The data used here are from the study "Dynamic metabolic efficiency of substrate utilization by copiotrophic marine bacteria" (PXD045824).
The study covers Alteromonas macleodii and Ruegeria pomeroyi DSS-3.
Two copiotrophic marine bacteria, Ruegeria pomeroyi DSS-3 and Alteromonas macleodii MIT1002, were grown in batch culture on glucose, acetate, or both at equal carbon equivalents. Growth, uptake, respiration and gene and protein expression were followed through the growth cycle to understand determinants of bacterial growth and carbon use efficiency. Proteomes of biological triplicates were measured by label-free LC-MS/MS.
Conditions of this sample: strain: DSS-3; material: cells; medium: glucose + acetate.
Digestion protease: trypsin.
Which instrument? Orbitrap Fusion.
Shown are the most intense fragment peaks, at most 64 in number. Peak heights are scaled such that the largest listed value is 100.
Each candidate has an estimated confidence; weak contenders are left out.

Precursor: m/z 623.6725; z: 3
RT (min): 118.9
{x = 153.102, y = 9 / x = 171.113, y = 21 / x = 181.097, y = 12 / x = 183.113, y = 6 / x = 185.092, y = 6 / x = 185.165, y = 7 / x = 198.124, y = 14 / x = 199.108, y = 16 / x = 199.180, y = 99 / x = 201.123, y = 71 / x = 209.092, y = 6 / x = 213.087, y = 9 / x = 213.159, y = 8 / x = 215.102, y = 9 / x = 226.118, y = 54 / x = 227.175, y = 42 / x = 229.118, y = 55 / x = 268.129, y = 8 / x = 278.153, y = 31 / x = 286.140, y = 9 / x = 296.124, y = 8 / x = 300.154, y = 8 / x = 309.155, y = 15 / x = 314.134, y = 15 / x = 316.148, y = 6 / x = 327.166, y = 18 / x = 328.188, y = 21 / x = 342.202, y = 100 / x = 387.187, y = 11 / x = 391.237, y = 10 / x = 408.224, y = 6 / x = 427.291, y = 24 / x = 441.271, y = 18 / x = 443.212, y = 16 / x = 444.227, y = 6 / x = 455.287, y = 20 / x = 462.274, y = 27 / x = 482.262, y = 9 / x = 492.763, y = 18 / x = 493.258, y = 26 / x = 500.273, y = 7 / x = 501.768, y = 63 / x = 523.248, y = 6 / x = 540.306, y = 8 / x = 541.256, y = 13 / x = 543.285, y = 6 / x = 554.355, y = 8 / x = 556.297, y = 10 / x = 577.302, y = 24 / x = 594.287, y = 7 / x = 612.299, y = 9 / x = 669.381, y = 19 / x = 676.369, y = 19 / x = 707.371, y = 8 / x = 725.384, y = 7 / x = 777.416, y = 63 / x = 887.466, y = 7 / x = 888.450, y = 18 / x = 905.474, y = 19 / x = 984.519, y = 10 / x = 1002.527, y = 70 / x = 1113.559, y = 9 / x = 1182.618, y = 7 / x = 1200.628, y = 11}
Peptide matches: {"LLDIVDPTPQTVDALMK": "secure, 99%"}
Mods: none | Chemical formula: C83H141N19O27S | Mass error: -0.4 ppm | Backbone bonds with an ion: 13 of 16 | Protein: Small ribosomal subunit protein uS10 (rpsJ, Q5LLU5) | Protein's organism: Ruegeria pomeroyi | Precursor neutral mass: 1867.996 Da | Stretches of unproven order: P7-T8, M16-K17
Peaks accounted for:
278.153 y2 +MK
391.237 y3 +L
462.274 y4 +A
577.302 y5 +D
676.369 y6 +V
777.416 y7 +T
905.474 y8 +Q
1002.527 y9 +P
501.768 y9^2
1200.628 y11 +PT
227.175 b2 +LL
342.202 b3 +D
455.287 b4 +I
554.355 b5 +V
669.381 b6 +D
887.466 y8-18
888.450 y8-17
984.519 y9-18
492.763 y9-18^2
493.258 y9-17^2
543.285 y10-18^2
1182.618 y11-18
199.180 a2
427.291 a4
171.113 int. PT-28
181.097 int. PT-18
183.113 int. TV-18
185.092 int. DP-28
185.165 int. IV-28
198.124 int. PQ-28
199.108 int. PT
201.123 int. TV
213.087 int. DP
213.159 int. IV
215.102 int. VD
226.118 int. PQ
229.118 int. LD
286.140 int. VDA
296.124 int. DPT-18
300.154 int. DAL
309.155 int. TPQ-18
314.134 int. DPT
316.148 int. TVD
327.166 int. TPQ
328.188 int. DIV
387.187 int. TVDA
441.271 int. LDIV
443.212 int. DIVD
612.299 int. PQTVDA